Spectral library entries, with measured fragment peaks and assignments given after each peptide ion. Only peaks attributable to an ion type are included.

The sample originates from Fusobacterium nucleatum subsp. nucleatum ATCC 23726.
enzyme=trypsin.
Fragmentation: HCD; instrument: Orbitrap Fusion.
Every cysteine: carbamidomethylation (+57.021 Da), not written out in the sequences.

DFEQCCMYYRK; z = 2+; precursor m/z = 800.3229
    136.076 208 [Y immonium]
    147.113 250 [y1]
    235.108 1000 [a2]
    263.103 253 [b2]
    303.214 110 [y2]
    392.146 107 [b3]
    466.277 144 [y3]
    629.340 159 [y4]
    760.381 146 [y5]
    920.411 238 [y6]
    1080.436 385 [y7]
    1191.469 83 [y8-17]
    1208.497 166 [y8]
    1337.551 106 [y9]
Assignment confidence: very strong

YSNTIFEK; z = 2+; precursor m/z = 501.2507
    120.081 164 [F immonium]
    129.102 292 [y1-18]
    130.086 161 [y1-17]
    136.076 1000 [Y immonium]
    147.113 284 [y1]
    198.088 57 [internal NT-18]
    215.139 352 [internal TI]
    216.098 68 [internal NT]
    223.108 176 [a2]
    258.145 111 [y2-18]
    276.156 86 [y2]
    285.120 77 [internal SNT-18]
    303.131 89 [internal SNT]
    423.225 251 [y3]
    751.400 67 [y6]
    838.432 112 [y7]
Assignment confidence: very strong

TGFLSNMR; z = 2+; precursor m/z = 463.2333
    120.081 1000 [F immonium]
    131.082 58 [a2]
    158.093 40 [y1-17]
    159.077 68 [b2]
    175.119 177 [y1]
    289.134 42 [y2-17]
    420.203 34 [y3]
    507.235 295 [y4]
    620.320 237 [y5]
    767.388 68 [y6]
    824.410 78 [y7]
Assignment confidence: very strong